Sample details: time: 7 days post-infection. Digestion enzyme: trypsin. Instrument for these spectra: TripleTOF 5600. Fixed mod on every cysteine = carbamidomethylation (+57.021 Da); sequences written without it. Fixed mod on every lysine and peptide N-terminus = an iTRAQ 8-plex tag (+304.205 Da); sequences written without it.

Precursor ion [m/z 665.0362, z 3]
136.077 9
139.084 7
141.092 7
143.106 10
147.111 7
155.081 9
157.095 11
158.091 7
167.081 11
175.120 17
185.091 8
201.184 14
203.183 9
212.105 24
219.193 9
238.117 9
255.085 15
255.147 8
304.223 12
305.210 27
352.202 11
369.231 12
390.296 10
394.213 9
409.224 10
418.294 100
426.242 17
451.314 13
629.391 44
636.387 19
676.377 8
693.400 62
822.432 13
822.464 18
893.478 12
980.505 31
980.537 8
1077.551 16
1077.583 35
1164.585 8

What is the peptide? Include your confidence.
LPNLSSPSAEGPLGPPR
Confidence: near certain, 99%

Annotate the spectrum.
175.12: y1; 369.23: y3; 426.24: y4; 636.39: y6; 693.40: y7; 822.43: y8; 893.48: y9; 980.51: y10; 1077.58: y11; 1164.59: y12; 418.29: b1; 629.39: b3; 158.09: y1-NH3; 255.15: y2-NH3; 352.20: y3-NH3; 409.22: y4-NH3; 676.38: y7-NH3; 390.30: a1; 155.08: internal GP; 157.10: internal SP-CO; 167.08: internal SP-H2O; 185.09: internal SP; 305.21: cleaved tag

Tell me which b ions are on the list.
b1 and b3.

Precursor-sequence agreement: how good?
Taking 665.0388 as the calculated m/z, the error equals -4.0 ppm.

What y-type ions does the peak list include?
y1, y3, y4, y6, y7, y8, y9, y10, y11 and y12.